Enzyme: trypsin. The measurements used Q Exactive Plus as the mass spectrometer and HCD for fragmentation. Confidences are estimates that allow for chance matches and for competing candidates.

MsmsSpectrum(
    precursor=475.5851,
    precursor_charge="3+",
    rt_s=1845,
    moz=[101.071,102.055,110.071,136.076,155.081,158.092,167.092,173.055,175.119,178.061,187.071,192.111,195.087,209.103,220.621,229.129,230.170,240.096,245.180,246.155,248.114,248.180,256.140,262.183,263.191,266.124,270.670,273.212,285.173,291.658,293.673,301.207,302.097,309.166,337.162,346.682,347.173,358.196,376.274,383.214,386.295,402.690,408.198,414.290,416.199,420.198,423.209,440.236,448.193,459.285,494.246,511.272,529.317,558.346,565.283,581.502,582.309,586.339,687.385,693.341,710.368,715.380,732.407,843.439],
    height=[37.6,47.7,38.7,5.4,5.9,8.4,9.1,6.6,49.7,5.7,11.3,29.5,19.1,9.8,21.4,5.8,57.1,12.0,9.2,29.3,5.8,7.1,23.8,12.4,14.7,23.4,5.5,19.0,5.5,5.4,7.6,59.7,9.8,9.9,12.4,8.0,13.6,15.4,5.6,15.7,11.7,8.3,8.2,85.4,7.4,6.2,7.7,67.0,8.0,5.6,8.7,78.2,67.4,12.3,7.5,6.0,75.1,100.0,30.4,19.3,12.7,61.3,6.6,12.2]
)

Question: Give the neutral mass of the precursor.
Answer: The expression (m/z − 1.00728) × 3 evaluates to 1423.733 Da.

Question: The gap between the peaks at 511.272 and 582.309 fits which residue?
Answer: Gap of 71.037 observed, consistent with residue mass 71.037 for alanine (A).

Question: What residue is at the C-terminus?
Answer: Arginine (R)

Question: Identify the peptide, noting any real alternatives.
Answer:
* [+229.1629]-ALN[+0.9840]GEQAAGHAR: 99%

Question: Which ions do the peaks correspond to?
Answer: 101.071: immonium Q, 102.055: immonium E, 110.071: immonium H, 158.092: y1-NH3, 167.092: internal GH-CO, 173.055: internal N[+0.9840]G, 175.119: y1, 187.071: internal GE, 192.111: y3++, 195.087: internal GH, 209.103: internal HA, 220.621: y4++, 229.129: y2-NH3, 230.170: cleaved tag, 246.155: y2, 256.140: y5++, 266.124: internal AGH, 273.212: a1, 291.658: y6++, 301.207: b1, 302.097: internal N[+0.9840]GE, 337.162: internal AAGH, 347.173: y7-NH3++, 383.214: y3, 386.295: a2, 414.290: b2, 423.209: y4-NH3, 440.236: y4, 494.246: y5-NH3, 511.272: y5, 529.317: b3, 558.346: a4, 565.283: y6-NH3, 582.309: y6, 586.339: b4, 687.385: a5, 693.341: y7-NH3, 710.368: y7, 715.380: b5, 843.439: b6

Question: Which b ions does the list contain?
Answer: b1, b2, b3, b4, b5 and b6.